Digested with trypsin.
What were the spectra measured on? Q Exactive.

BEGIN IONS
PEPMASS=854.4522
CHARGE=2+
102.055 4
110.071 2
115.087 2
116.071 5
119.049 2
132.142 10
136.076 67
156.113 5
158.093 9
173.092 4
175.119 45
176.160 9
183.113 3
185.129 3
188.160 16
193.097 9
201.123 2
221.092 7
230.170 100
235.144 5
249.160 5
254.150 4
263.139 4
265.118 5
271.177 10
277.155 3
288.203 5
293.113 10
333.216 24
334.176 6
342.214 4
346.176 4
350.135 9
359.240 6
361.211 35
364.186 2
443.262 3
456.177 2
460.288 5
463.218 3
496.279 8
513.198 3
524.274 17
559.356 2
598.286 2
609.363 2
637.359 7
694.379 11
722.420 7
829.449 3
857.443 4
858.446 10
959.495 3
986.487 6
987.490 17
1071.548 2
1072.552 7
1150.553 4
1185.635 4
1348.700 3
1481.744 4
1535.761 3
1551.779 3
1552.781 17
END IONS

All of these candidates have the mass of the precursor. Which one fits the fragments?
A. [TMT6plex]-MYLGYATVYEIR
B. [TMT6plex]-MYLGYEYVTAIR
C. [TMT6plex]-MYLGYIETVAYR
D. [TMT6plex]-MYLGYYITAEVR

B fits best. For the b and y ions, the match counts are 8 for A, 13 for B, 7 for C and 7 for D.

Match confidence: 99%
Ions assigned: 230.170 is tag ion, 136.076 is imm(Y), 175.119 is y1, 361.211 is b1, 333.216 is a1, 524.274 is b2, 694.379 is b4, 293.113 is internal-YE, 271.177 is y2-NH3, 158.093 is y1-NH3, 193.097 is internal-GY-CO, 350.135 is internal-GYE, 496.279 is a2, 221.092 is internal-GY, 722.420 is y6, 637.359 is b3, 986.487 is b6, 334.176 is internal-YLG, 359.240 is y3, 265.118 is internal-YE-CO, 288.203 is y2, 249.160 is internal-YL-CO, 235.144 is internal-YV-CO, 460.288 is y4, 857.443 is b5, 346.176 is internal-YVT-H2O, 173.092 is internal-TA, 263.139 is internal-YV, 102.055 is imm(E), 342.214 is y3-NH3, 277.155 is internal-YL, 463.218 is internal-LGYE, 513.198 is internal-GYEY, 183.113 is internal-VT-H2O, 829.449 is a5, 185.129 is internal-AI, 443.262 is y4-NH3, 201.123 is internal-VT, 364.186 is internal-YVT, 1071.548 is y9, 559.356 is y5, 609.363 is a3, 456.177 is internal-YEY